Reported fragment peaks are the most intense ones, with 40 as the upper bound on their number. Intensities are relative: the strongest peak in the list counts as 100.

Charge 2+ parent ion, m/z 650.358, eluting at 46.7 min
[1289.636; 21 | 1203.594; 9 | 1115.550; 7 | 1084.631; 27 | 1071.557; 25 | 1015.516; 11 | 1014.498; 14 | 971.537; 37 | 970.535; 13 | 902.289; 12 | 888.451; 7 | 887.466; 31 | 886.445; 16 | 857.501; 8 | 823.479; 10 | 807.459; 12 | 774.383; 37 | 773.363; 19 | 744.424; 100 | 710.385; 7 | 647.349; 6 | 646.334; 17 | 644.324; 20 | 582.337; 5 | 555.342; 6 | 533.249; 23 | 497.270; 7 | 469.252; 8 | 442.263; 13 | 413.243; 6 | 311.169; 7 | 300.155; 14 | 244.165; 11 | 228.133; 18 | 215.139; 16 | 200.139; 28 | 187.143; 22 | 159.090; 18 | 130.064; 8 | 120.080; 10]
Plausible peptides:
1. VAEILQLPNM[Oxidation]R	99%
Mods: oxidation on M10
Monoisotopic mass: 1298.7017 Da
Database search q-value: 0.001
Protein: GH08937p (ND-24, Q7JYN2)
Species: Drosophila melanogaster
Order not shown by the fragments: V1-E3, P8-R11
Annotated peaks:
[1289.636; 21 "unassigned" | 1203.594; 9 "unassigned" | 1115.550; 7 "unassigned" | 1084.631; 27 "unassigned" | 1071.557; 25 "unassigned" | 1015.516; 11 "unassigned" | 1014.498; 14 "unassigned" | 971.537; 37 "unassigned" | 970.535; 13 "unassigned" | 902.289; 12 "unassigned" | 888.451; 7 "unassigned" | 887.466; 31 "y7" | 886.445; 16 "unassigned" | 857.501; 8 "unassigned" | 823.479; 10 "y7-CH4SO" | 807.459; 12 "unassigned" | 774.383; 37 "y6" | 773.363; 19 "unassigned" | 744.424; 100 "unassigned" | 710.385; 7 "unassigned" | 647.349; 6 "unassigned" | 646.334; 17 "y5" | 644.324; 20 "unassigned" | 582.337; 5 "y5-CH4SO" | 555.342; 6 "unassigned" | 533.249; 23 "y4" | 497.270; 7 "unassigned" | 469.252; 8 "y4-CH4SO" | 442.263; 13 "unassigned" | 413.243; 6 "b4" | 311.169; 7 "unassigned" | 300.155; 14 "b3" | 244.165; 11 "unassigned" | 228.133; 18 "unassigned" | 215.139; 16 "unassigned" | 200.139; 28 "unassigned" | 187.143; 22 "unassigned" | 159.090; 18 "unassigned" | 130.064; 8 "unassigned" | 120.080; 10 "unassigned"]
Probable co-eluting peptide: TLLNIPATQVTK (2+), giving b2 215.14, b4 442.26, y7 744.42, y8 857.50, y10 1084.63

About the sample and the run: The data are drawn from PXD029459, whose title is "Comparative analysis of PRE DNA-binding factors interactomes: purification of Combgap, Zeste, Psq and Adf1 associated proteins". The sample under study is from Drosophila melanogaster. Conditions of this sample: strain: S2 cells; material: nuclear extract; extract: immunoprecipitation eluate. Digested with trypsin. The data come from Orbitrap Fusion Lumos.